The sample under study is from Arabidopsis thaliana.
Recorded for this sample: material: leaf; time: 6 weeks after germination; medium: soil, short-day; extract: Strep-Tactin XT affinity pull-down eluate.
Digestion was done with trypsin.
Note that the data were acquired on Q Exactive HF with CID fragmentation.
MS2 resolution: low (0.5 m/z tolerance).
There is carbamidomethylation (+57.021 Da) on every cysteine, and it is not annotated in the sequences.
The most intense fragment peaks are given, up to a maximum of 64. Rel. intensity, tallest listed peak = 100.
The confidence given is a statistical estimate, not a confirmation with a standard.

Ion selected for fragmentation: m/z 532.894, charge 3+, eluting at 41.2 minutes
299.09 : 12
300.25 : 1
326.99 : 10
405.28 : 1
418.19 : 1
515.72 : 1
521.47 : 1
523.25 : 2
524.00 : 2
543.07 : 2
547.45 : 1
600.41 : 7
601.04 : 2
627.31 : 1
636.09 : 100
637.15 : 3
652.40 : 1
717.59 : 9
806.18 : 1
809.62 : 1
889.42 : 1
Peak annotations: 600.41 y10++, 636.09 y11++ +A, 717.59 y12++ +Y, 326.99 b2+ +YY, 299.09 a2+
Top candidate: YYADGEDAYDMRK
Confidence: strong
Alternatives: none
Modifications: none
Molecular formula: C69H97N17O25S
Explained intensity: 85%
Bonds covered: 3 of 12
Neutral mass: 1595.660 Da
Residues the ladder does not order: D4-K13